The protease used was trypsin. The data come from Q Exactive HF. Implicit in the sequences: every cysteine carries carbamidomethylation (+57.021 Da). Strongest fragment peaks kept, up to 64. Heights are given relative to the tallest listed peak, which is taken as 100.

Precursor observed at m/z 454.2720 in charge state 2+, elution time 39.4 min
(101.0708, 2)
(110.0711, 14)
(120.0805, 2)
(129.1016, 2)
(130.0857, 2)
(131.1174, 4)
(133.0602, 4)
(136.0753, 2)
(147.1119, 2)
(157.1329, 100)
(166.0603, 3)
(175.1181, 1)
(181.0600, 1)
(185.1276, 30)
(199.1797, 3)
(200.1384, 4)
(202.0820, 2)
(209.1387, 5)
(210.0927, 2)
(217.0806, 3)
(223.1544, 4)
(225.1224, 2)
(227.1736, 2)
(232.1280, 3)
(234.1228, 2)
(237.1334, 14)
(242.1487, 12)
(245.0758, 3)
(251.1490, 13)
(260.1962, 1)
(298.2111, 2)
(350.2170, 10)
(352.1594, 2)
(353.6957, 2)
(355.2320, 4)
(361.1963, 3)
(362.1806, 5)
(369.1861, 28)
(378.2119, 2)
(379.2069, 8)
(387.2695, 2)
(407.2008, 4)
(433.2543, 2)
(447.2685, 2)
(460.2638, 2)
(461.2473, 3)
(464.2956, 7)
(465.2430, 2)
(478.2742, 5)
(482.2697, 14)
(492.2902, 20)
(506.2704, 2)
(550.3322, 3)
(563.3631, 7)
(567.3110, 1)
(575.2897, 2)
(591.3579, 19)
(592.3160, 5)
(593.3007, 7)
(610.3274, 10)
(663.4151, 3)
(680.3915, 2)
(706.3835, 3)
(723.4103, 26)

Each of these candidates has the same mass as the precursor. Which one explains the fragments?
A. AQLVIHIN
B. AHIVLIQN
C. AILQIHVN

Candidate C: AILQIHVN.

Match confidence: almost certain
Peaks accounted for:
mz,ion
133.0602,y1+
232.1280,y2+
369.1861,y3+
482.2697,y4+
610.3274,y5+
723.4103,y6+
185.1276,b2+
298.2111,b3+
352.1594,y3-NH3+
465.2430,y4-NH3+
593.3007,y5-NH3+
706.3835,y6-NH3+
353.6957,y6-NH3++
157.1329,a2+
199.1797,internal IL-CO
209.1387,internal HV-CO
223.1544,internal IH-CO
227.1736,internal IL
237.1334,internal HV
242.1487,internal LQ
251.1490,internal IH
350.2170,internal IHV
355.2320,internal ILQ
379.2069,internal QIH
478.2742,internal QIHV
492.2902,internal LQIH
101.0708,immonium Q
110.0711,immonium H